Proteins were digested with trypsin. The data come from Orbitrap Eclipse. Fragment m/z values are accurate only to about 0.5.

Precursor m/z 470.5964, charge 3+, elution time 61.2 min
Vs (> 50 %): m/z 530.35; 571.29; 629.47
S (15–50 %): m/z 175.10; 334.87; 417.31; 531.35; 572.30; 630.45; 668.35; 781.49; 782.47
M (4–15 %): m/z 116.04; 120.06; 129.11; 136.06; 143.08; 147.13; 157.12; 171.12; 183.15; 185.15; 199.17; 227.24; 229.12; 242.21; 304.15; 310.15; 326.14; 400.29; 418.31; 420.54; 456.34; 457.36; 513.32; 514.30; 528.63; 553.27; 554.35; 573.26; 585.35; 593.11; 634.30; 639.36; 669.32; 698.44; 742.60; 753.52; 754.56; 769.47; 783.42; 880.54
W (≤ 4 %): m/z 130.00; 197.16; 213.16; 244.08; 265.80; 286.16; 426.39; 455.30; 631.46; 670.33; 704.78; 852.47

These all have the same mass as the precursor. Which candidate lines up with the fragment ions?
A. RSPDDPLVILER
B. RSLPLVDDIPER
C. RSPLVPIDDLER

A (RSPDDPLVILER). Matching b and y ions: 17 for A, 7 for B and 8 for C.

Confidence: 0.99
Assigned peaks: 129.11 is a1 | 157.12 is y1-H2O | 171.12 is b3^2 | 175.10 is y1 | 304.15 is y2 | 334.87 is b6^2 | 400.29 is y3-NH3 | 417.31 is y3 | 418.31 is y3 iso1 | 456.34 is b4 | 457.36 is b4 iso1 | 513.32 is y4-NH3 | 530.35 is y4 | 531.35 is y4 iso1 | 553.27 is b5-H2O | 554.35 is b5-H2O iso1 | 571.29 is b5 | 572.30 is b5 iso1 | 629.47 is y5 | 630.45 is y5 iso1 | 668.35 is b6 | 669.32 is b6 iso1 | 742.60 is y6 | 781.49 is b7 | 782.47 is b7 iso1 | 880.54 is b8